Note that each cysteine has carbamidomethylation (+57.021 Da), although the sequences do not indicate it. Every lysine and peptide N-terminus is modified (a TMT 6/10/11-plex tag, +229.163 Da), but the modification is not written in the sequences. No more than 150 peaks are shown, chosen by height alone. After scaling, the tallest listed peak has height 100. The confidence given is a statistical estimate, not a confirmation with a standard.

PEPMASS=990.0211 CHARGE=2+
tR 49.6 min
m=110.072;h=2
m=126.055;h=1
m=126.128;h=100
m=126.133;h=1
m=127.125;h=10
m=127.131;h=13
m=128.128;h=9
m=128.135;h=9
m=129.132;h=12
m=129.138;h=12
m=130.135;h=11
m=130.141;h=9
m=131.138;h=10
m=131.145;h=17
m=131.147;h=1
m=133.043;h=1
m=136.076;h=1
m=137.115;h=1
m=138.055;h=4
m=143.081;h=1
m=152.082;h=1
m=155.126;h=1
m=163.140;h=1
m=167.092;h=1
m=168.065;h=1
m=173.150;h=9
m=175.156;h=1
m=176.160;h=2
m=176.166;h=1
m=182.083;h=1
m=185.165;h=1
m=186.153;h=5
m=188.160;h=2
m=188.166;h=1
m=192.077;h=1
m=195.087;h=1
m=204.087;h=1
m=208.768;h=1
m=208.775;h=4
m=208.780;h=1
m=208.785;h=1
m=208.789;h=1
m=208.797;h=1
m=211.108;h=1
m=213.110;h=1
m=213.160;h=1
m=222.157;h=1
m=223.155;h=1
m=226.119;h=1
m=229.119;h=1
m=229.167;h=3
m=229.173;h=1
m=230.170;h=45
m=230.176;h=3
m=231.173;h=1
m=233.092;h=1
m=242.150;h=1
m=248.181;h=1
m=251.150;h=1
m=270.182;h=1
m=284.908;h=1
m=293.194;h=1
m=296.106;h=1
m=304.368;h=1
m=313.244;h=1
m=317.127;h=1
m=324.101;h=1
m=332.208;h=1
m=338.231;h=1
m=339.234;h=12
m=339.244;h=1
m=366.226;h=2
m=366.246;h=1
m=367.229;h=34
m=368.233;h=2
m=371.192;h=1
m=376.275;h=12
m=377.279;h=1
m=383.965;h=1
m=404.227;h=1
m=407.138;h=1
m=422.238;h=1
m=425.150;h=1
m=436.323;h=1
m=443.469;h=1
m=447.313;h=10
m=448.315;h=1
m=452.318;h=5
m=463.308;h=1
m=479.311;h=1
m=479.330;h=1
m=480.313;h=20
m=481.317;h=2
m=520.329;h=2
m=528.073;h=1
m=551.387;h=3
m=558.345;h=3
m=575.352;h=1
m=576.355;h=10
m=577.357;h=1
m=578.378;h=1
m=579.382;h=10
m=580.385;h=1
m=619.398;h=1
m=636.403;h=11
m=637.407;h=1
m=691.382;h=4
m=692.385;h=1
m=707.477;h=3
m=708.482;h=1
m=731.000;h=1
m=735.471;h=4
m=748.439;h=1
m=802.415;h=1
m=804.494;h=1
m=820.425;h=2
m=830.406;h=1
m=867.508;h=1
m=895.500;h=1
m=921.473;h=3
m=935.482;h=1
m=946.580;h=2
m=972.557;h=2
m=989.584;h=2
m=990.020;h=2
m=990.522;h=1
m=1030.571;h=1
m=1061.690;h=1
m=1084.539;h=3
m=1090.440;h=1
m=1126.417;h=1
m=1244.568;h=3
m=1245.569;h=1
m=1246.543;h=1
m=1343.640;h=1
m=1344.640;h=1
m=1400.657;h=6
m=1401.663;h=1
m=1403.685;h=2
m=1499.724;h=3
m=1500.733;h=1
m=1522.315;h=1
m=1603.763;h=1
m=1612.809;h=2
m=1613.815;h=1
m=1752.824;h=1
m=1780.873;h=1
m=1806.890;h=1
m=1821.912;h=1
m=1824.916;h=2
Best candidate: HLVGVCYTEDEAK
Confidence: almost certain
Molecular formula: C81[13C]8H141N19[15N]2O27S
Bonds covered: 12 of 12
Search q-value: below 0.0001
Source protein: Cytochrome c1, heme protein, mitochondrial (CYC1, P08574)
Protein positions: 134-146
Peak identities: 110.072 -> Imm-H, 126.128 -> tag reporter, 126.133 -> tag reporter, 127.125 -> tag reporter, 127.131 -> tag reporter, 128.128 -> tag reporter, 128.135 -> tag reporter, 129.132 -> tag reporter, 129.138 -> tag reporter, 130.135 -> tag reporter, 130.141 -> tag reporter, 131.138 -> tag reporter, 131.145 -> tag reporter, 131.147 -> tag reporter, 133.043 -> Imm-C(cam), 136.076 -> Imm-Y, 185.165 -> int(LV-28), 213.160 -> int(LV), 230.170 -> intact tag, 231.173 -> intact tag iso1, 270.182 -> int(LVG), 296.106 -> int(CY-28), 317.127 -> int(GVC), 324.101 -> int(CY), 339.234 -> a1, 367.229 -> b1, 368.233 -> b1 iso1, 376.275 -> y1, 377.279 -> y1 iso1, 407.138 -> int(CYT-18), 425.150 -> int(CYT), 447.313 -> y2, 448.315 -> y2 iso1, 452.318 -> a2, 480.313 -> b2, 481.317 -> b2 iso1, 551.387 -> a3, 558.345 -> y3-18, 576.355 -> y3, 577.357 -> y3 iso1, 579.382 -> b3, 580.385 -> b3 iso1, 636.403 -> b4, 637.407 -> b4 iso1, 691.382 -> y4, 692.385 -> y4 iso1, 707.477 -> a5, 708.482 -> a5 iso1, 735.471 -> b5, 802.415 -> y5-18, 820.425 -> y5, 867.508 -> a6, 895.500 -> b6, 921.473 -> y6, 990.020 -> precursor^2, 990.522 -> precursor^2 iso1, 1084.539 -> y7, 1244.568 -> y8, 1245.569 -> y8 iso1, 1343.640 -> y9, 1344.640 -> y9 iso1, 1400.657 -> y10, 1401.663 -> y10 iso1, 1403.685 -> b10, 1499.724 -> y11, 1500.733 -> y11 iso1, 1603.763 -> b12, 1612.809 -> y12, 1613.815 -> y12 iso1

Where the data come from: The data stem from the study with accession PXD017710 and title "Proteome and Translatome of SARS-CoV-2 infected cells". The sample is from Homo sapiens. The sample: run type: fraction series; material: cells; fraction: 3. Cleaved with trypsin. Tandem mass spectra were obtained on Q Exactive HF by means of HCD fragmentation.